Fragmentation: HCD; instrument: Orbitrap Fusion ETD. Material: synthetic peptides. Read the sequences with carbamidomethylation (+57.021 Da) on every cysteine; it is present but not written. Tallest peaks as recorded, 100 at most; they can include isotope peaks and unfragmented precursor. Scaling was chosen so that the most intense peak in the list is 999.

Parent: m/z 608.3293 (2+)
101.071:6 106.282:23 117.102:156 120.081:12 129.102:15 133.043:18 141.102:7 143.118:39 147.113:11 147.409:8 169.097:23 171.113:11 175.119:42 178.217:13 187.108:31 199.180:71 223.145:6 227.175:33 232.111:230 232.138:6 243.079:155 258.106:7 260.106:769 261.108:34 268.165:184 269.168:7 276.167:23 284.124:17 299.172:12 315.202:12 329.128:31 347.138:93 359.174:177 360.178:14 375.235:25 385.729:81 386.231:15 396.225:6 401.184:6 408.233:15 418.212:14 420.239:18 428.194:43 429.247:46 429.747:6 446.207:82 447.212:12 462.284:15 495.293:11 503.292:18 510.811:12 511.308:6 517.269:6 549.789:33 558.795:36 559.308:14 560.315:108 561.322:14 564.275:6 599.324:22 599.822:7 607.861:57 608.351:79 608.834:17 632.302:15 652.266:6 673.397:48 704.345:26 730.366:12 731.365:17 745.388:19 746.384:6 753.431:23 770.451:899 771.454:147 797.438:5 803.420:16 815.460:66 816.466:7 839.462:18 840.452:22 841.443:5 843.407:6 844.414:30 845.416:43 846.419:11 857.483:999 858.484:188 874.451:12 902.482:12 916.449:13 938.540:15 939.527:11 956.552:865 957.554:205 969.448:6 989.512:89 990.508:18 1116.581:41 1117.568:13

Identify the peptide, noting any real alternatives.
VCVSPLGQVTR
How sure: 0.99

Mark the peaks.
ion	m/z
y8	857.483
y7	770.451
y9	956.552
b2	260.106
a2	232.111
y9 M+1	957.554
y8 M+1	858.484
internal-PLG	268.165
b3	359.174
y7 M+1	771.454
y5	560.315
internal-CVS	347.138
b4	446.207
y7^2+	385.729
y6	673.397
y8^2+	429.247
b4-H2O	428.194
y1	175.119
y10	1116.581
internal-LG-CO	143.118
y10^2+	558.795
b2 M+1	261.108
y10-H2O^2+	549.789
internal-VS	187.108
internal-CVS-H2O	329.128
y3	375.235
internal-VS-H2O	169.097
y7-NH3	753.431
y2	276.167
p-H2O^2+	599.324
y8-NH3	840.452
y4	503.292
y8-H2O^2+	420.239
imm. C(cam)	133.043
y7^2+ M+1	386.231
y9-H2O	938.540
a4	418.212
y5 M+1	561.322
b3 M+1	360.178
y10 M+1	1117.568
internal-LGQ	299.172
b4 M+1	447.212
internal-PLGQV	495.293
internal-LG	171.113
y9-NH3	939.527
internal-PLG M+1	269.168
p-H2O^2+ M+1	599.822
imm. Q	101.071
y8^2+ M+1	429.747
internal-PLGQ	396.225
y8-NH3 M+1	841.443